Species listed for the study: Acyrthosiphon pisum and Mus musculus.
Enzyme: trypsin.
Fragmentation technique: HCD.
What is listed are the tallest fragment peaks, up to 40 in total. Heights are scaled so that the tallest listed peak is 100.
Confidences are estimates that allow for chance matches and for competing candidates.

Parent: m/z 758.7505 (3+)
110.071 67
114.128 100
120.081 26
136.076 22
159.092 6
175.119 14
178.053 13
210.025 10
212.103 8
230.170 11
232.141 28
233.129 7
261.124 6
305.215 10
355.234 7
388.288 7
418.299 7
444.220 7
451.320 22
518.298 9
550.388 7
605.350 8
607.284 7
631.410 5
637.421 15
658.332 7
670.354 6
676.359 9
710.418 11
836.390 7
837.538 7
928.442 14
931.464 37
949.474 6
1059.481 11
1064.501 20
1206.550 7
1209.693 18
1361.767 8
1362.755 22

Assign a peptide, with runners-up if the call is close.
  (+304.21)-DAGQC(+57.02)IDPYITVSVK(+304.21)	99%

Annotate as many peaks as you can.
931.464 (b6-H2O+), 451.320 (y1+), 136.076 (imm(Y)), 1064.501 (b7+), 637.421 (y3+), 305.215 (whole tag), 676.359 (b4+), 550.388 (y2+), 836.390 (b5+), 837.538 (y5+), 949.474 (b6+)

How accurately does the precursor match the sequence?
Since the calculated m/z is 758.7480, the error works out to +3.3 ppm.

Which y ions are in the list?
y1, y2, y3 and y5.